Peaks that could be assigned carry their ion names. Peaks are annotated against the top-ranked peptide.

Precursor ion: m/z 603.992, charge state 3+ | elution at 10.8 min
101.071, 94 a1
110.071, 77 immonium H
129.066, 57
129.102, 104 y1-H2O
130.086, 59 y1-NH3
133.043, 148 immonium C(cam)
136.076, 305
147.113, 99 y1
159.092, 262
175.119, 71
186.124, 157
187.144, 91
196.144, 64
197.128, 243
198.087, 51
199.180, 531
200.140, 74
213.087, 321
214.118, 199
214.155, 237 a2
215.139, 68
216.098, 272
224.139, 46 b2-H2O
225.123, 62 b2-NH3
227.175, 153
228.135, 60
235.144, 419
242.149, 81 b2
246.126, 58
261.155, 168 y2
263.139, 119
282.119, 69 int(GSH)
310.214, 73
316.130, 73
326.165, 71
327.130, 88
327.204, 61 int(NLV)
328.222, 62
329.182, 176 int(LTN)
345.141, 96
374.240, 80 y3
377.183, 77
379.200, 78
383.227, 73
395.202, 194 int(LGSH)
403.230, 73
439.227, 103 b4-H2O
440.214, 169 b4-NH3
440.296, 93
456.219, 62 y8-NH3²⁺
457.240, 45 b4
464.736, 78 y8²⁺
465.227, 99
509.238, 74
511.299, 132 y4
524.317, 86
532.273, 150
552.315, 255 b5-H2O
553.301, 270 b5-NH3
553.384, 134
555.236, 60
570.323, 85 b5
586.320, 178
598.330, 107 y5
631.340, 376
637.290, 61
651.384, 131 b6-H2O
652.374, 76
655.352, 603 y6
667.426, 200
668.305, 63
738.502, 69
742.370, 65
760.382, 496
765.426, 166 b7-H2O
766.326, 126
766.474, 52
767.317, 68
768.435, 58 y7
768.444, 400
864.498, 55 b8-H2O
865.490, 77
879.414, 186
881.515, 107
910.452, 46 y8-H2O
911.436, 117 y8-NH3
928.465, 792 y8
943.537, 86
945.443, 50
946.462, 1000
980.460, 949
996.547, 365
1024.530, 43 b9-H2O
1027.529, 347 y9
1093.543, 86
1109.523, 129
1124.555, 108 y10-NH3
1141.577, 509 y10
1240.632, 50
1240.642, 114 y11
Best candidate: QLTNLVNVC[Carbamidomethyl]LGSHINK
Match confidence: almost certain, 99%
Runners-up: nothing close
PTMs: carbamidomethylation on C9 | Formula: C77H132N24O24S | Matched intensity: 37% | Bonds covered: 13 of 15 | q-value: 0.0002

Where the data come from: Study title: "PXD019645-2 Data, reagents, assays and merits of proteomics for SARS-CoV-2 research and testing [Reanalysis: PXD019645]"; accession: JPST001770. Peptides were produced with trypsin as the protease. Instrument = Orbitrap Fusion Lumos.